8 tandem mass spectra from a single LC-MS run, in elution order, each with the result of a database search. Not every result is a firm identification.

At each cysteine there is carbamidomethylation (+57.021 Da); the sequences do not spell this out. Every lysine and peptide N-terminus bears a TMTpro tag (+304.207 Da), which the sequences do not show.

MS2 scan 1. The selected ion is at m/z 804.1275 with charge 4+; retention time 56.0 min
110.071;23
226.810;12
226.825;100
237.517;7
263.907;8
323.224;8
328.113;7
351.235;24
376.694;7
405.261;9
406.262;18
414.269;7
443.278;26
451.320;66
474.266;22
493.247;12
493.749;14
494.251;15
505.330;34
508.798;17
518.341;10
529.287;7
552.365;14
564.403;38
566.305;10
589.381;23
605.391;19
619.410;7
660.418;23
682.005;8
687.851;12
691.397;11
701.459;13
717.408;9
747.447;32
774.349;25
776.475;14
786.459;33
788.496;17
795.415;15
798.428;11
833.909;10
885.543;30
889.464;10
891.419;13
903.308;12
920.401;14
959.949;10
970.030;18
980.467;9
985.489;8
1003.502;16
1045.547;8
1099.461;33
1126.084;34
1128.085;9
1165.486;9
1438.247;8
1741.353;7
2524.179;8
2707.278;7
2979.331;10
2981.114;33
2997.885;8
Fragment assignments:
451.320  y1 +K
564.403  y2 +I
701.459  y3 +H
351.235  y3 2+
788.496  y4 +S
885.543  y5 +P
443.278  y5 2+
508.798  y6 2+ +M
566.305  y7 2+ +D
687.851  y10 2+ +GAD
833.909  y12 2+ +YE
891.419  y13 2+ +D
959.949  y14 2+ +H
406.262  b1 +T
505.330  b2 +V
717.408  b4 +PD
889.464  b6 +N[+0.9840]G
1003.502  b7 +N
774.349  b11 2+
920.401  b13 2+ +YE
1099.461  b17 2+
985.489  b7-H2O
328.113  internal-PDN[+0.9840]
110.071  Imm-H
Plausible peptides:
#1 TVPDN[+0.9840]GNYEHDYEGADDMPSHIK	0.95
Modified residues: deamidation on N5
Order not shown by the fragments: P3-D4, N5-G6, Y8-E9, Y12-E13, G14-D16

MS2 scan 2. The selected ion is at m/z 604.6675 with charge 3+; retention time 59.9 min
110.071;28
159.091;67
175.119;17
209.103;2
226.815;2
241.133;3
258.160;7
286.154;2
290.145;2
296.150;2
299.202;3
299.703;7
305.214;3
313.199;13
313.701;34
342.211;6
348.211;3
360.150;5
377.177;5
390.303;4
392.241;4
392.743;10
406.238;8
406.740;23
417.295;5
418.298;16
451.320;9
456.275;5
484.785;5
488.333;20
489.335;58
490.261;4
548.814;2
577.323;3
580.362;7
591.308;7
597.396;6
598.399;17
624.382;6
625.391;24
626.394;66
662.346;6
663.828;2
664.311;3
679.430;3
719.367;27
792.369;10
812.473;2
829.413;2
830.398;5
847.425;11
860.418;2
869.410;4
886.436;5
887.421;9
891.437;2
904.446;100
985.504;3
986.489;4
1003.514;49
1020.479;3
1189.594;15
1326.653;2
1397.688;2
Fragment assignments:
451.320  y1 +K
580.362  y2 +E
679.430  y3 +V
664.311  b3 +S[+27.9949]ED
792.369  b4 +Q
891.437  b5 +V
1020.479  b6 +E
305.214  cleaved tag
Plausible peptides:
#1 S[+27.9949]EDQVELVEK	0.25

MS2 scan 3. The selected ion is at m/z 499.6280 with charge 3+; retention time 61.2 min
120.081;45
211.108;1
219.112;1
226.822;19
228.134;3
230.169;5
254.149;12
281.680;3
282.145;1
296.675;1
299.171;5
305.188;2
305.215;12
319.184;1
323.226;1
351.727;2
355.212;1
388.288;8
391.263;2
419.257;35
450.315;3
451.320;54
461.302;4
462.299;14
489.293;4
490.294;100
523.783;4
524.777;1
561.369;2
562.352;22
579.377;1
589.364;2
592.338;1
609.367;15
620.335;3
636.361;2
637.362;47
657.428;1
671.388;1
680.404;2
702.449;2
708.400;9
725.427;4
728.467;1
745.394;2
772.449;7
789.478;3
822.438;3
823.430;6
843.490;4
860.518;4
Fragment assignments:
451.320  y1 +K
579.377  y2 +Q
789.478  y4 +N[-17.0265]L
860.518  y5 +A
419.257  b1 +N
490.294  b2 +A
637.362  b3 +F
708.400  b4 +A
561.369  y2-H2O
562.352  y2-NH3
281.680  y2-NH3 2+
772.449  y4-NH3
843.490  y5-NH3
620.335  b3-NH3
391.263  a1
462.299  a2
609.367  a3
680.404  a4
211.108  internal-N[-17.0265]L
219.112  internal-AF
282.145  internal-AN[-17.0265]L
120.081  Imm-F
305.215  cleaved tag
Plausible peptides:
#1 NAFAN[-17.0265]LQK	0.55
#2 NAFANLQ[-17.0265]K	0.10
Positional isomers that this scan does not fully resolve.

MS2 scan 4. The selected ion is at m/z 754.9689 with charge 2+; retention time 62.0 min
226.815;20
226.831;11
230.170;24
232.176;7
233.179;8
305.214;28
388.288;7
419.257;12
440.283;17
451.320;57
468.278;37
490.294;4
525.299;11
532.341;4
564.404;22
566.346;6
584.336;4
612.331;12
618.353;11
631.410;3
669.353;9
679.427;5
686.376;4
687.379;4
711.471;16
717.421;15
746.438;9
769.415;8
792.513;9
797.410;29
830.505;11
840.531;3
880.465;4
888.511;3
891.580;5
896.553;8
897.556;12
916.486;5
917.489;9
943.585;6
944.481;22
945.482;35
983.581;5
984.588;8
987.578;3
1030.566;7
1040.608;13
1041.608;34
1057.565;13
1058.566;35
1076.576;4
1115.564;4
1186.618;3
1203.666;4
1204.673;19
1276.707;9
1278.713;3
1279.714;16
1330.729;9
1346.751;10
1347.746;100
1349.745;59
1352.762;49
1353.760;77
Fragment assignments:
451.320  y1 +K
566.346  y2 +S[+27.9949]
679.427  y3 +I
792.513  y4 +L
891.580  y5 +V
419.257  b1 +N
490.294  b2 +A
618.353  b3 +Q
717.421  b4 +V
830.505  b5 +L
943.585  b6 +I
1040.608  b7-H2O
305.214  cleaved tag
Plausible peptides:
#1 NAQVLIS[+27.9949]K	0.90
Modified residues: formylation on S7
Protein match: Porin (Bd0425, Q6MQN6)
Order not shown by the fragments: none

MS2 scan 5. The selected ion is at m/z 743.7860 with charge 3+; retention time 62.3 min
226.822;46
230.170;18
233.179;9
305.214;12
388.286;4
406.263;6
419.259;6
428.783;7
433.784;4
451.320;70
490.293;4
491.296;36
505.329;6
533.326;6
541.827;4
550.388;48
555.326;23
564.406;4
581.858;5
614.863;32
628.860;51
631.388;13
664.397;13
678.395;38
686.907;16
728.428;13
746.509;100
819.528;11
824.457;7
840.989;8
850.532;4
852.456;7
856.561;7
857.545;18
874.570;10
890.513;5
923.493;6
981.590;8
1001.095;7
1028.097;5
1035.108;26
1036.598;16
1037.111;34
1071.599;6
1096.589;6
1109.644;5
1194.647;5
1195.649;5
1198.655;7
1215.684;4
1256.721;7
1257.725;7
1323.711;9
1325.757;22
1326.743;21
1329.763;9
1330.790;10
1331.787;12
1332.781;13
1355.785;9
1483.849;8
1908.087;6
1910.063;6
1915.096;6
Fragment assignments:
451.320  y1 +K
550.388  y2 +V
746.509  y4 +PV
874.570  y5 +Q
433.784  b2 2+ +T[+27.9949]K
981.590  b3 +D
491.296  b3 2+
1109.644  b4 +Q
555.326  b4 2+
1256.721  b5 +F
628.860  b5 2+
1355.785  b6 +V
678.395  b6 2+
1483.849  b7 +Q
857.545  y5-NH3
406.263  a1
305.214  cleaved tag
1257.725  b5 M+1
Plausible peptides:
#1 T[+27.9949]KDQFVQPVVK	0.85
Modified residues: formylation on T1
Order not shown by the fragments: T1-K2, P8-V9

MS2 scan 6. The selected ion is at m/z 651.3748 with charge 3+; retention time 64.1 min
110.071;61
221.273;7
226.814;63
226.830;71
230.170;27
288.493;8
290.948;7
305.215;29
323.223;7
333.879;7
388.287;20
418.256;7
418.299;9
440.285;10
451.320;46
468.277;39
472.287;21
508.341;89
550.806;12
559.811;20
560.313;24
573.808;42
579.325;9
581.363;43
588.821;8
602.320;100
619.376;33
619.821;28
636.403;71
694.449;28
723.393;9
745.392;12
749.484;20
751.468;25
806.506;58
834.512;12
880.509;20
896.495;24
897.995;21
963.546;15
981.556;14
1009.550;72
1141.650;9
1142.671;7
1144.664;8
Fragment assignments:
451.320  y1 +K
508.341  y2 +G
636.403  y3 +Q
749.484  y4 +I
806.506  y5 +G
472.287  y6 2+ +H
468.277  b1 +Y
581.363  b2 +L
694.449  b3 +L
751.468  b4 +G
880.509  b5 +T[+27.9949]
1009.550  b6 +E
573.808  b7 2+ +H
602.320  b8 2+ +G
619.376  y3-NH3
440.285  a1
981.556  a6
110.071  Imm-H
305.215  cleaved tag
Plausible peptides:
#1 YLLGT[+27.9949]EHGIQGK	0.90
Modified residues: formylation on T5
Order not shown by the fragments: none

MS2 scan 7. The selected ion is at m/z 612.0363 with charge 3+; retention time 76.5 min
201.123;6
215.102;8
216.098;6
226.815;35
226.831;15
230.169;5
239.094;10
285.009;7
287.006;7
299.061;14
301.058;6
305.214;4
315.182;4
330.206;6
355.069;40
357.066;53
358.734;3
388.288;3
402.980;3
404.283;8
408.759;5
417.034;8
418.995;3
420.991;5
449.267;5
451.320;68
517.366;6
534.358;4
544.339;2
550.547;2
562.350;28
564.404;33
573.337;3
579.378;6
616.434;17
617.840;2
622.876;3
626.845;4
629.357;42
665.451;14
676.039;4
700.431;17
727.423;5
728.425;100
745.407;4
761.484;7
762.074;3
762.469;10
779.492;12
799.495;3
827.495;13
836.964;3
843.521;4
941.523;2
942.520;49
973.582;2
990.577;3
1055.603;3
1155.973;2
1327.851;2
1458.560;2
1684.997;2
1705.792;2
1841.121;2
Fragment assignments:
451.320  y1 +K
564.404  y2 +L
665.451  y3 +T
779.492  y4 +N
404.283  b1 +V
629.357  b4 +E[-18.0106]GG
728.425  b5 +V
827.495  b6 +V
942.520  b7 +D
1055.603  b8 +L
761.484  y4-H2O
762.469  y4-NH3
990.577  y6-NH3
622.876  y9-H2O 2+
544.339  a3
700.431  a5
799.495  a6
215.102  internal-VD
216.098  internal-NT
305.214  cleaved tag
Plausible peptides:
#1 VE[-18.0106]GGVVDLNTLK	0.85
Modified residues: dehydration on E2
Order not shown by the fragments: E2-G4

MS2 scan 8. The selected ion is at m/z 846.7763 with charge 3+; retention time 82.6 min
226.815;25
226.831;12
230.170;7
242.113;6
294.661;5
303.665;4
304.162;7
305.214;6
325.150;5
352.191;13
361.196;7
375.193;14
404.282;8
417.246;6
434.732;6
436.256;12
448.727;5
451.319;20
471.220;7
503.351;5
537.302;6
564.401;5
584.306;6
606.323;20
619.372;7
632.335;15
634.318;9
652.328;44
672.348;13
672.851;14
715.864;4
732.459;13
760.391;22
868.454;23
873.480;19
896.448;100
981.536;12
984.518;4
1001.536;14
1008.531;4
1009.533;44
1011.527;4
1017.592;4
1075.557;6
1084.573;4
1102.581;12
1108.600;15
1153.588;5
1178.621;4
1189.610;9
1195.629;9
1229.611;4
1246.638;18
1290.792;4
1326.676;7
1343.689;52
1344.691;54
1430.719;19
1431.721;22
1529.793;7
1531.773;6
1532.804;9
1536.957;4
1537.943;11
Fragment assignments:
304.162  y2 +ER
417.246  y3 +I
632.335  y5 +NT
760.391  y6 +Q
873.480  y7 +I
1001.536  y8 +Q
1102.581  y9 +T
1189.610  y10 +S
1246.638  y11 +G
1343.689  y12 +P
672.348  y12 2+
1430.719  y13 +S
715.864  y13 2+
1529.793  y14 +V
436.256  b1 +M
537.302  b2 +T
652.328  b3 +S[+27.9949]
896.448  b5 +PF
1009.533  b6 +L
1108.600  b7 +V
1195.629  b8 +S
984.518  y8-NH3
1084.573  y9-H2O
1229.611  y11-NH3
634.318  b3-H2O
868.454  a5
981.536  a6
242.113  internal-SPG
471.220  internal-PGSTQ
584.306  internal-PGSTQI
305.214  cleaved tag
672.851  y12 2+ M+1
1344.691  y12 M+1
1431.721  y13 M+1
Plausible peptides:
#1 MTS[+27.9949]PFLVSPGSTQIQNTIER	0.85
Modified residues: formylation on S3
Protein match: Aconitate hydratase A (leuC, Q6MJJ3)
Order not shown by the fragments: P4-F5, N16-T17, E19-R20

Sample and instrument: Digest: trypsin. Spectra were acquired on Orbitrap Fusion Lumos.